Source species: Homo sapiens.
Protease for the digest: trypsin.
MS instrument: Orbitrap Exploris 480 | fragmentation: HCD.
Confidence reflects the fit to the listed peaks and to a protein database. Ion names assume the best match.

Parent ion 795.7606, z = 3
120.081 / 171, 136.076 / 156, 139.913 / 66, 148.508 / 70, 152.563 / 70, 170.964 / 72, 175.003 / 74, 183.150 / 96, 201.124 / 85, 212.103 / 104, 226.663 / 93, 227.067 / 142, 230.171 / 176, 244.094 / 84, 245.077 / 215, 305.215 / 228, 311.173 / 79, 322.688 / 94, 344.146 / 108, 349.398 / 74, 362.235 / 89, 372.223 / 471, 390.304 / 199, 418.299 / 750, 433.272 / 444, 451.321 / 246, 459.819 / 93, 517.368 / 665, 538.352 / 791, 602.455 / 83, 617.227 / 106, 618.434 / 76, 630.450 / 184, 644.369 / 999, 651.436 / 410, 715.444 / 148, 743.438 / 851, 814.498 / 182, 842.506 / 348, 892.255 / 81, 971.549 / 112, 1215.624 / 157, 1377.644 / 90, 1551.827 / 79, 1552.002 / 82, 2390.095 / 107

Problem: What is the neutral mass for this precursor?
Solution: 2384.260 Da; that is (m/z − 1.00728) times 3.

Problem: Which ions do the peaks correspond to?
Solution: 451.321 -> y1+ +K[+304.2071] | 538.352 -> y2+ +S | 651.436 -> y3+ +L | 814.498 -> y4+ +Y | 362.235 -> b1+ +[+304.2071]-G | 433.272 -> b2+ +A | 644.369 -> b4+ +PN | 743.438 -> b5+ +V | 842.506 -> b6+ +V | 971.549 -> b7+ +E | 1215.624 -> b9+ +DE | 715.444 -> a5+ | 201.124 -> internal-LS | 212.103 -> internal-PN | 227.067 -> internal-ED-H2O | 244.094 -> internal-DQ | 245.077 -> internal-ED | 311.173 -> internal-PNV | 344.146 -> internal-VED | 136.076 -> imm. Y | 305.215 -> cleaved tag

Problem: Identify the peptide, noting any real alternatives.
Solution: [+304.2071]-GAPNVVEDEIDQYLSK[+304.2071], 0.99

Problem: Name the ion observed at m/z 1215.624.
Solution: The m/z 1215.624 peak is b9+, meaning the first 9 residues (GAPNVVEDE), charge 1+.

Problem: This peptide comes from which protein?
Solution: Nuclear protein localization protein 4 homolog (NPLOC4, Q8TAT6), residues 101 to 116.

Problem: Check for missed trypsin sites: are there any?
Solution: No, none.

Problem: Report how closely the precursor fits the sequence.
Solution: Referenced to the computed m/z of 795.7646, the error is -5.1 ppm.